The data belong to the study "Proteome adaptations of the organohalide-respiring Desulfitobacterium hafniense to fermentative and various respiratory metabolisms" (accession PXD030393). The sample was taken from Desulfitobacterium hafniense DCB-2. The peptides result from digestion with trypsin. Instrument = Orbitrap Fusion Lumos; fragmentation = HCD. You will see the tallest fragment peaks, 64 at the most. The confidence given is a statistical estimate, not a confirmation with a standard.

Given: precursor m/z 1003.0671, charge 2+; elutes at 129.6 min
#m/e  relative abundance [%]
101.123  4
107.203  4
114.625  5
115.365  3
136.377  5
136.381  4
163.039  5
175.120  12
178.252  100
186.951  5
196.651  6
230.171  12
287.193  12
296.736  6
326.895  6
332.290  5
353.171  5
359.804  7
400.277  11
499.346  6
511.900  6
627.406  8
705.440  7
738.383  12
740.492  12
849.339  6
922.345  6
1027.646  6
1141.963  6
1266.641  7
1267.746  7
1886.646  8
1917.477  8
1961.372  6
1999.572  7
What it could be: {"(tmt)-GLVGAILGIEDFVTTDR": 0.90}
Modifications: a TMT 6/10/11-plex tag on the N-terminus
Elemental formula: C87[13C]4H150N21[15N]O28
Bond coverage: 7 of 16
Order taken from the database: G4-A5, L7-D11, F12-D16
Peak annotations: y1 (175.12) | y6 (738.38) | b1 (287.19) | b2 (400.28) | b3 (499.35) | b5 (627.41) | b6 (740.49) | b11 (1267.75) | tag ion (230.17)